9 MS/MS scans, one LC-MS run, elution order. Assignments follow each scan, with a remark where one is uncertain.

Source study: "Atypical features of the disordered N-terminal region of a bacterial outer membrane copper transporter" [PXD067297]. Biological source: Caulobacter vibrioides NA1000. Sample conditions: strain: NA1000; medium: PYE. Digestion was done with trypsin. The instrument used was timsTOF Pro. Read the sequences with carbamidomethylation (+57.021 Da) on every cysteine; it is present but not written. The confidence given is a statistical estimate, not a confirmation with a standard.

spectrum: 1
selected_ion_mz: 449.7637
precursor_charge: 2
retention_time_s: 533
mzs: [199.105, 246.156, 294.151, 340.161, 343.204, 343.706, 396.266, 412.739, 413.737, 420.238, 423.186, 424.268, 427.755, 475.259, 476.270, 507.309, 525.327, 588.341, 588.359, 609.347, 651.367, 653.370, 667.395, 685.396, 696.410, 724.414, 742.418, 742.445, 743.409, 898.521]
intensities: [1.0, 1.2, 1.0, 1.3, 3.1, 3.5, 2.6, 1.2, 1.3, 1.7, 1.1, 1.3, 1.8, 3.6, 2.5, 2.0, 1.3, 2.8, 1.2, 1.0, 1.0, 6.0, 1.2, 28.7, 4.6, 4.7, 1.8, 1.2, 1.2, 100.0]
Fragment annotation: 246.156 [y2+], 475.259 [y4+], 588.341 [y5+], 685.396 [y6+], 343.204 [y6++], 424.268 [b4+], 653.370 [b6+], 724.414 [b7+], 667.395 [y6-H2O+], 412.739 [y7-NH3++], 294.151 [b3-NH3+], 507.309 [b5-H2O+], 696.410 [a7+], 898.521 [p+]
Plausible peptides:
1. GRPLTQAR, 0.99

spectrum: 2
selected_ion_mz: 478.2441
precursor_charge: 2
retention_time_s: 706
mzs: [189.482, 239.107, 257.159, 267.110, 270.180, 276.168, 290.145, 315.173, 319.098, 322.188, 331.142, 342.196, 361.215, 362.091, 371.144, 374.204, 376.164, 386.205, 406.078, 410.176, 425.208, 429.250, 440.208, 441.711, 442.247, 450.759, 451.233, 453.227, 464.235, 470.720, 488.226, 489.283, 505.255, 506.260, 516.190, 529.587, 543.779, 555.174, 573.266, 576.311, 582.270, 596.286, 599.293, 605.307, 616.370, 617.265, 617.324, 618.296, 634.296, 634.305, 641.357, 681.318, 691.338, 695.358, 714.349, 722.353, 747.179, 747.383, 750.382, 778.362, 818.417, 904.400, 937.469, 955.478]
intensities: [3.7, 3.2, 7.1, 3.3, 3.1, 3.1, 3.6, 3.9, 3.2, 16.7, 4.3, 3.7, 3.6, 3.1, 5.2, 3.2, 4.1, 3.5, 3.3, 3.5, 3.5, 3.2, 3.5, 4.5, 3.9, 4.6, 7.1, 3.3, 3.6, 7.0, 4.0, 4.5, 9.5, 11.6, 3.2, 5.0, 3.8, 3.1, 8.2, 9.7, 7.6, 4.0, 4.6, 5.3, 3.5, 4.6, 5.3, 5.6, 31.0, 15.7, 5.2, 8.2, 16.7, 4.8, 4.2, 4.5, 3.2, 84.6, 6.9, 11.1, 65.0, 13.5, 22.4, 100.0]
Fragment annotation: 505.255 [y4+], 634.296 [y5+], 747.383 [y6+], 818.417 [y7+], 322.188 [b3+], 451.233 [b4+], 582.270 [b5+], 488.226 [y4-NH3+], 617.265 [y5-NH3+], 955.478 [p+], 331.142 [int MQA]
Plausible peptides:
1. HAIEMQAR, 0.99

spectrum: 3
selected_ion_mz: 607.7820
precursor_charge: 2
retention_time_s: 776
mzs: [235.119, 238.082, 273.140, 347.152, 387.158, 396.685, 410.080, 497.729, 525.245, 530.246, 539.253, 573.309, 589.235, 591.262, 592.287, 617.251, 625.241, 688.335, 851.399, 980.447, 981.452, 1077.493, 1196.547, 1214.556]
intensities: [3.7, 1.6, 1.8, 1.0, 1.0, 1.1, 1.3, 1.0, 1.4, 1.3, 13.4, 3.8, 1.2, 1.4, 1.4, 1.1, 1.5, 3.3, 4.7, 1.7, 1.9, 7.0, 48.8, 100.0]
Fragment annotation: 573.309 [y7+], 688.335 [y8+], 851.399 [y9+], 980.447 [y10+], 1077.493 [y11+], 539.253 [y11++], 235.119 [b2+], 530.246 [y11-H2O++], 1214.556 [p+], 981.452 [y10+ isotope]
Plausible peptides:
1. HPEYDVGAGGGR, 0.90

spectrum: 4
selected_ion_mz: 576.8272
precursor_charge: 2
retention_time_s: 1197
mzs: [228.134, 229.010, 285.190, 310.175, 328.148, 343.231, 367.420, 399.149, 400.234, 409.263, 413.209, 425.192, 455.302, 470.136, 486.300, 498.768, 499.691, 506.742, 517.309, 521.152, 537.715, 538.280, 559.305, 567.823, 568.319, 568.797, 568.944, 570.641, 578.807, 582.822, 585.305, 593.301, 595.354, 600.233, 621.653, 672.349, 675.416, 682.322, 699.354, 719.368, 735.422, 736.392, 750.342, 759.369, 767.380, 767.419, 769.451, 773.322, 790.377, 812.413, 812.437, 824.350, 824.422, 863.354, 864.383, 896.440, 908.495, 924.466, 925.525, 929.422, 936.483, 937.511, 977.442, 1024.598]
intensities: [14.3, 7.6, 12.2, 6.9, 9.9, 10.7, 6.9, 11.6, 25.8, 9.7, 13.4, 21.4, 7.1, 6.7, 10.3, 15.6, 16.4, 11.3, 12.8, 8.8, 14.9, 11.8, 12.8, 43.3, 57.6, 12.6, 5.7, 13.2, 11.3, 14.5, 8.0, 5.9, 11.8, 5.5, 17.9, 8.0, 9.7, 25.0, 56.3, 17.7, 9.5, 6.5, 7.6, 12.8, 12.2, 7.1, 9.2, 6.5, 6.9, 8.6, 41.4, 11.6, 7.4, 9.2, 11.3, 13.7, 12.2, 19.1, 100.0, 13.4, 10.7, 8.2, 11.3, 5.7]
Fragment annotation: 400.234 [y3+], 585.305 [y5+], 699.354 [y6+], 812.437 [y7+], 925.525 [y8+], 1024.598 [y9+], 228.134 [b2+], 682.322 [y6-NH3+], 908.495 [y8-NH3+], 735.422 [b7-H2O+], 736.392 [b7-NH3+], 567.823 [p-H2O++], 568.319 [p-NH3++]
Plausible peptides:
1. QVLINNAPQR, 0.99

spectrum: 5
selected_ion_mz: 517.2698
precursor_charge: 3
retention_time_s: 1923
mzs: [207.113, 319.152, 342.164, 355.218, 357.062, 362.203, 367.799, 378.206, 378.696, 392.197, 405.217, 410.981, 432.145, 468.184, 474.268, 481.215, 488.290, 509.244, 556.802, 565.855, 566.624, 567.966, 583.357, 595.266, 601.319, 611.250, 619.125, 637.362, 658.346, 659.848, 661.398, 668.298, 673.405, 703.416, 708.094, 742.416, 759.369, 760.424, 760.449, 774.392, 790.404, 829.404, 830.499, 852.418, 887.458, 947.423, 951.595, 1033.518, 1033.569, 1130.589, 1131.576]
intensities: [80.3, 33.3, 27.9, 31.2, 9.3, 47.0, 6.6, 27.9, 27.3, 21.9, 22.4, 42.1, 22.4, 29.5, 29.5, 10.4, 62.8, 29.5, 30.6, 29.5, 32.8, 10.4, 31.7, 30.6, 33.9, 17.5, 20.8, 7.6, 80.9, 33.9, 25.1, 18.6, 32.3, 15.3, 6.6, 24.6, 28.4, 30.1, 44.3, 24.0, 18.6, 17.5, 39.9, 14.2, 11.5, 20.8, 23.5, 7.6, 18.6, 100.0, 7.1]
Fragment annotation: 488.290 [y4+], 703.416 [y6+], 760.424 [y7+], 1130.589 [y10+], 601.319 [y11++], 658.346 [y13++], 742.416 [y7-H2O+], 556.802 [y10-H2O++], 207.113 [a2+]
Plausible peptides:
1. SFGGAPSWGSKPFPK, 0.90

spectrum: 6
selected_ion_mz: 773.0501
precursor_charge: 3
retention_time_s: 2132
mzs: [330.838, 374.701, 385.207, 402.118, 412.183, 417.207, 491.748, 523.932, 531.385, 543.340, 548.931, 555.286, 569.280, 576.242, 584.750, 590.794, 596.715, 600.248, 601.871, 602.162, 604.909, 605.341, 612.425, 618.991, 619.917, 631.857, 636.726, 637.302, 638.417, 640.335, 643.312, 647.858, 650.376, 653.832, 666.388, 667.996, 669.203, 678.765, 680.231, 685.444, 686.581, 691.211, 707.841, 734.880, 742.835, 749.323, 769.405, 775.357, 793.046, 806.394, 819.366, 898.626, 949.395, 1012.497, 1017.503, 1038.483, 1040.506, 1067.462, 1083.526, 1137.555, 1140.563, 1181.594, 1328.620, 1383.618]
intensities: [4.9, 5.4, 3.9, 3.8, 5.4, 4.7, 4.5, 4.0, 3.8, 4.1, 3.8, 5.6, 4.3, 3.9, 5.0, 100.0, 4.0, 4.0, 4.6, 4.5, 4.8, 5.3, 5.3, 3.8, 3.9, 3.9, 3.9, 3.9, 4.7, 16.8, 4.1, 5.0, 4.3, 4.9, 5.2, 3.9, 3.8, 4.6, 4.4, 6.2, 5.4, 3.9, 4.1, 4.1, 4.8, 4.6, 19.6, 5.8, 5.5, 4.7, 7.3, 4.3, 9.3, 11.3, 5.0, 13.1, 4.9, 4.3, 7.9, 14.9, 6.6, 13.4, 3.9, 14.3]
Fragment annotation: 769.405 [y7+], 385.207 [y7++], 1012.497 [y10+], 1083.526 [y11+], 590.794 [y12++], 640.335 [y13++], 1038.483 [b9+], 1137.555 [b10+], 569.280 [b10++], 412.183 [int PAGGE]
Plausible peptides:
1. FNESKFEGVVPAGGEPGPLEEK, 0.60
2. something unlisted, 0.40

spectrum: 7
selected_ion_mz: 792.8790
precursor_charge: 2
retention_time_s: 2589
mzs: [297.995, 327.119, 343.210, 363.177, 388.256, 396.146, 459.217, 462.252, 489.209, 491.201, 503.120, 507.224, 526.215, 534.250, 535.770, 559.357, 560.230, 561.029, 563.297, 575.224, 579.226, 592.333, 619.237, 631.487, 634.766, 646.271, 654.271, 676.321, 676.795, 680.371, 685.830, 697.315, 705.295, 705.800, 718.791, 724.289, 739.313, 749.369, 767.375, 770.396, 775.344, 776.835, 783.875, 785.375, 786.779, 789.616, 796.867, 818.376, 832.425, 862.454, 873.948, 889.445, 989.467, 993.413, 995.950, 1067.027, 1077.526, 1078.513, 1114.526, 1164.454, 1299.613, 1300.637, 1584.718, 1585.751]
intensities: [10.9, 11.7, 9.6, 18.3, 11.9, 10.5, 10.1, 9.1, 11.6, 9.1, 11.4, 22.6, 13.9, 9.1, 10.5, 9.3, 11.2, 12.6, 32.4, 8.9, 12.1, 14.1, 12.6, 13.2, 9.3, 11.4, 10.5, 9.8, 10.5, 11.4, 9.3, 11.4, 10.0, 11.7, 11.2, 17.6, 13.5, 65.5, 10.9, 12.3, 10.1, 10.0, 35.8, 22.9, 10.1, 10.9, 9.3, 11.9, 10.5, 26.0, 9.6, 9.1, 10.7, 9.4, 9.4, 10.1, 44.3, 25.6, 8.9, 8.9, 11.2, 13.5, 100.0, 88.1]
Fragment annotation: 363.177 [y3+], 462.252 [y4+], 563.297 [y5+], 749.369 [y6+], 862.454 [y7+], 507.224 [b5+], 676.321 [y12-H2O++], 489.209 [b5-H2O+], 619.237 [b6-NH3+], 705.295 [b7-H2O+], 818.376 [b8-H2O+], 783.875 [p-H2O++]
Plausible peptides:
1. TNAGYESLWTVGMR, 0.90

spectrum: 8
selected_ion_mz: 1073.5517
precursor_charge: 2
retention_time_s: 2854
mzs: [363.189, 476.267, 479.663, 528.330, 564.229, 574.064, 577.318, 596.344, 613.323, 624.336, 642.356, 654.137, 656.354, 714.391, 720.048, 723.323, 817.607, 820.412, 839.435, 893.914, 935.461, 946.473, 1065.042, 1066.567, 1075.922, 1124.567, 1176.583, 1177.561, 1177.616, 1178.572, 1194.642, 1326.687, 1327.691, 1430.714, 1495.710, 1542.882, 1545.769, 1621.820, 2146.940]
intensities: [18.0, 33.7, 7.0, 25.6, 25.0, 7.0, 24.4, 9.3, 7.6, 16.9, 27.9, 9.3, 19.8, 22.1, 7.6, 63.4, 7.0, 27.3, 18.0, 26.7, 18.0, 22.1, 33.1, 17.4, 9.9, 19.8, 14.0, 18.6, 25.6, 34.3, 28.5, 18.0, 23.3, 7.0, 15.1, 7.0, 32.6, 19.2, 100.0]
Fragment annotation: 363.189 [y3+], 476.267 [y4+], 577.318 [y5+], 820.412 [y7+], 1176.583 [y10+], 642.356 [b7+], 1326.687 [b13+], 624.336 [b7-H2O+], 839.435 [b9-H2O+], 1194.642 [b12-H2O+], 1065.042 [p-NH3++], 1327.691 [b13+ isotope]
Plausible peptides:
1. VASVGLDSQIELNGWTISEK, 0.90

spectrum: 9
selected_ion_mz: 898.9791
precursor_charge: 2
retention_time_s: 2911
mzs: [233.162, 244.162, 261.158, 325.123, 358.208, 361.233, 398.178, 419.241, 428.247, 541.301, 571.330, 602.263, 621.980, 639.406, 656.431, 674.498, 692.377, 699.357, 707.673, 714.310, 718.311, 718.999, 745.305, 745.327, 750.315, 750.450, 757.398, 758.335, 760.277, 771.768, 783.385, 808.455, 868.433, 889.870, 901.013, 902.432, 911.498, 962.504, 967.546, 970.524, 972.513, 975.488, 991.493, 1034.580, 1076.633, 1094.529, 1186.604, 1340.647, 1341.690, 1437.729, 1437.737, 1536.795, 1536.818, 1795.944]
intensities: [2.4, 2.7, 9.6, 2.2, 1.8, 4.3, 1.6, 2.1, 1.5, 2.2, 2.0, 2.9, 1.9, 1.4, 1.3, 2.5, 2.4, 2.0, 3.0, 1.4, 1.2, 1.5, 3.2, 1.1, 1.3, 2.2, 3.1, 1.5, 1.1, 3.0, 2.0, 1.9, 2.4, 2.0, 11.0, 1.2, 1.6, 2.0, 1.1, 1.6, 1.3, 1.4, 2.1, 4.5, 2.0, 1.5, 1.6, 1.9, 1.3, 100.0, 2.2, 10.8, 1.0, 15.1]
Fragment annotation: 244.162 [y2+], 970.524 [y8+], 1340.647 [y12+], 1437.729 [y13+], 1536.795 [y14+], 261.158 [b2+], 1186.604 [b11-H2O+], 233.162 [a2+]
Plausible peptides:
1. LFVPPSDAYTLTFTPK, 0.90